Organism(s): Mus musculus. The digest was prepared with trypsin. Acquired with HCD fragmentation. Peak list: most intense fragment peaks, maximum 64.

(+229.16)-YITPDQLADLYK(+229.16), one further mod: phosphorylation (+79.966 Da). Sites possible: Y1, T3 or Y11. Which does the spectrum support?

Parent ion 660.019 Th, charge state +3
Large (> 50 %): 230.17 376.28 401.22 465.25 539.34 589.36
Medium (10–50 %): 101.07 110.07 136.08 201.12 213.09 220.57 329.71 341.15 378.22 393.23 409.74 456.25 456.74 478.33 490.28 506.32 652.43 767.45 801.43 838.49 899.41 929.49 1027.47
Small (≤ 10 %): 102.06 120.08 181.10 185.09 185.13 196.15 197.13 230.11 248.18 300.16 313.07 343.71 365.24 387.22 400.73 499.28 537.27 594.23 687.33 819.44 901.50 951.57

The ion evidence from b1 at 393.23 and b2 at 506.32 matches a modified T3 and not a modification on Y1. T3 accounts for y2 at 539.34, y4 at 767.45 and y5 at 838.49, which Y11 cannot do. The residue carrying it is T3: (+229.16)-YIT(+79.97)PDQLADLYK(+229.16).

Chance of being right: 99%
What each peak is:
101.07,Imm-Q
136.08,Imm-Y
185.09,PD-CO internal
185.13,LA internal
213.09,PD internal
230.17,intact tag
300.16,LAD internal
341.15,PDQ internal
365.24,a1
376.28,y1
393.23,b1
478.33,a2
506.32,b2
539.34,y2
589.36,b3-H3PO4
652.43,y3
687.33,b3
767.45,y4
801.43,b5-H3PO4
838.49,y5
899.41,b5
929.49,b6-H3PO4
951.57,y6
1027.47,b6